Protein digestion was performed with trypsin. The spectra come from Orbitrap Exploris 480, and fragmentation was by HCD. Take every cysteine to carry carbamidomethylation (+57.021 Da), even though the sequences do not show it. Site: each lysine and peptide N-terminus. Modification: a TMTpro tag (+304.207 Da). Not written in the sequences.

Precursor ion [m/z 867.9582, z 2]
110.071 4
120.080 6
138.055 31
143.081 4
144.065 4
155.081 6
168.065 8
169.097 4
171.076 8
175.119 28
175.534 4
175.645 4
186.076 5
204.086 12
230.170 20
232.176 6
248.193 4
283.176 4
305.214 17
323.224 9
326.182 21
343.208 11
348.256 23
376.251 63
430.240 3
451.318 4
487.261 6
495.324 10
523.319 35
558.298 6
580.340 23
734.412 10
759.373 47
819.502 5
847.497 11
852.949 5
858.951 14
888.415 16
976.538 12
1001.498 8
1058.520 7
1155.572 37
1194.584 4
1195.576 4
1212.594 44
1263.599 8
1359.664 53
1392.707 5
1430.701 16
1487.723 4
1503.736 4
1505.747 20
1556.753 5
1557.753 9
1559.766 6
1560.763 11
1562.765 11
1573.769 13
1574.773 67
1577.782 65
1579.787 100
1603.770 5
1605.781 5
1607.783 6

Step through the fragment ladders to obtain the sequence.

The precursor ion (m/z 867.9582, charge 2+) has a neutral mass of 1733.902 Da.

Start at 19.018 (water plus a proton) and follow the y series from the C-terminus:
y1 175.119: +156.101 = R
y3 343.208: +168.089 = a gap, perhaps A + P
y4 430.240: +87.032 = S
y5 487.261: +57.021 = G
y6 558.298: +71.037 = A
y? 759.373: +201.075 = a gap, perhaps N + S
y? 888.415: +129.042 = possibly E
y? 1001.498: +113.083 = L/I
y? 1058.520: +57.022 = G
y? 1155.572: +97.052 = P
y? 1212.594: +57.022 = G
y? 1359.664: +147.070 = F
Gap from the last y ion to MH+: 375.25 = A with the terminal +304.21

b ladder, read from the N-terminal end, beginning with a proton (1.007):
b1 376.251: +375.244 = A with the terminal +304.21
b2 523.319: +147.068 = F
b3 580.340: +57.021 = G
b5 734.412: +154.072 = a gap, perhaps G + P
b6 847.497: +113.085 = L/I
b7 976.538: +129.041 = possibly E
b? 1392.707: +416.169 = a gap, left open
Difference between MH+ less water and the last b ion: 324.19 = a gap, left open

From these steps alone: AFGPGL(129.041 Da)(201.075 Da)AGS(168.089 Da)R. L = Leu or Ile.

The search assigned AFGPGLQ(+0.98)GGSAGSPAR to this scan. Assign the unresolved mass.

129.041 = Q(+0.98) (calculated 129.043)
201.075 = GGS (calculated 201.075)
168.089 = PA (calculated 168.090)
The whole peptide comes to 1733.902 Da, against 1733.902 measured.

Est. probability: 0.99
Peak labels: 175.119 [y1], 343.208 [y3], 430.240 [y4], 487.261 [y5], 558.298 [y6], 759.373 [y9], 888.415 [y10], 1001.498 [y11], 1058.520 [y12], 1155.572 [y13], 1212.594 [y14], 1359.664 [y15], 376.251 [b1], 523.319 [b2], 580.340 [b3], 734.412 [b5], 847.497 [b6], 976.538 [b7], 1392.707 [b13], 326.182 [y3-NH3], 1194.584 [y14-H2O], 1195.576 [y14-NH3], 348.256 [a1], 495.324 [a2], 819.502 [a6], 858.951 [precursor-H2O²⁺], 155.081 [int. GP], 169.097 [int. PA], 120.080 [imm F], 305.214 [cleaved tag]